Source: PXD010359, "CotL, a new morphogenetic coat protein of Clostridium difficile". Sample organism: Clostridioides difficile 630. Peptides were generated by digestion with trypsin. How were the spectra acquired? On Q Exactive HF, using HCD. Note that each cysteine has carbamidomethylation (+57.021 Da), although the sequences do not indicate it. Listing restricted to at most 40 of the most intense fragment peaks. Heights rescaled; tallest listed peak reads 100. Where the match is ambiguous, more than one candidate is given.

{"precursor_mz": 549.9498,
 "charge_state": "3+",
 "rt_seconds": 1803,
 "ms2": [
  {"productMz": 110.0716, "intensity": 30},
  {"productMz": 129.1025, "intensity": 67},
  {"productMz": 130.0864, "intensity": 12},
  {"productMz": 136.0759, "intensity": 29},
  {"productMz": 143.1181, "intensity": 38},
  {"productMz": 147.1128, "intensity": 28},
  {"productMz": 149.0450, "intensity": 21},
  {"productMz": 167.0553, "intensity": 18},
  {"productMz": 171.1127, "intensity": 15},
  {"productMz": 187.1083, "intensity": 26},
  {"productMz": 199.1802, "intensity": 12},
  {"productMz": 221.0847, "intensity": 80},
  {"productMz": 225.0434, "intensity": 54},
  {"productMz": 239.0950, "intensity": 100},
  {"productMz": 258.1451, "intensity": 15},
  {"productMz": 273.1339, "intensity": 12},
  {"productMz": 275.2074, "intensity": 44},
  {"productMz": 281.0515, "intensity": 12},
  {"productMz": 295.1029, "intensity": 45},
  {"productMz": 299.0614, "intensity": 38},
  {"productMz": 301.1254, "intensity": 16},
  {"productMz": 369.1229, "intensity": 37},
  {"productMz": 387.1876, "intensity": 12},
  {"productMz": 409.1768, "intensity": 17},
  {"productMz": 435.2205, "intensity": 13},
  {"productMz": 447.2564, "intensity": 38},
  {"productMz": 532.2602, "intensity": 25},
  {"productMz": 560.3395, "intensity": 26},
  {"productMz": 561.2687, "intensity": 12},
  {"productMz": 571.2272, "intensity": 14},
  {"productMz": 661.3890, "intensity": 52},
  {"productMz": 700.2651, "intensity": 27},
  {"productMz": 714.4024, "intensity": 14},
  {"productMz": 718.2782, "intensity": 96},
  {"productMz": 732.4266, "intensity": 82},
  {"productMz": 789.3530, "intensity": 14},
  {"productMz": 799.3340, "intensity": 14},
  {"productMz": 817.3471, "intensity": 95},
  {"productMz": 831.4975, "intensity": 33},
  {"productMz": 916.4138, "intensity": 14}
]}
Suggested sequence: HYNSSEVVATIGDKK (99%)
Modified residues: none; Formula: C71H114N20O25; Calculated mass: 1646.8264 Da; Error: +0.7 ppm; Intensity explained: 63%; Bonds covered: 9 of 14; Source protein: peptidylprolyl isomerase (prsA, Q185D5); Protein positions: 84-98; Organism: Clostridioides difficile; Order not fixed by the main ion series: H1-Y2, N3-E6, G12-D13
Explained peaks: 110.0716 (imm. H); 129.1025 (y1-H2O); 130.0864 (y1-NH3); 136.0759 (imm. Y); 143.1181 (int. VA-CO); 147.1128 (y1); 171.1127 (int. VA); 187.1083 (y3-NH3(2+)); 273.1339 (a2); 275.2074 (y2); 301.1254 (b2); 387.1876 (int. TIGD); 409.1768 (b7(2+)); 447.2564 (y4); 560.3395 (y5); 571.2272 (b5-H2O); 661.3890 (y6); 700.2651 (b6-H2O); 718.2782 (b6); 732.4266 (y7); 789.3530 (a7); 799.3340 (b7-H2O); 817.3471 (b7); 831.4975 (y8); 916.4138 (b8)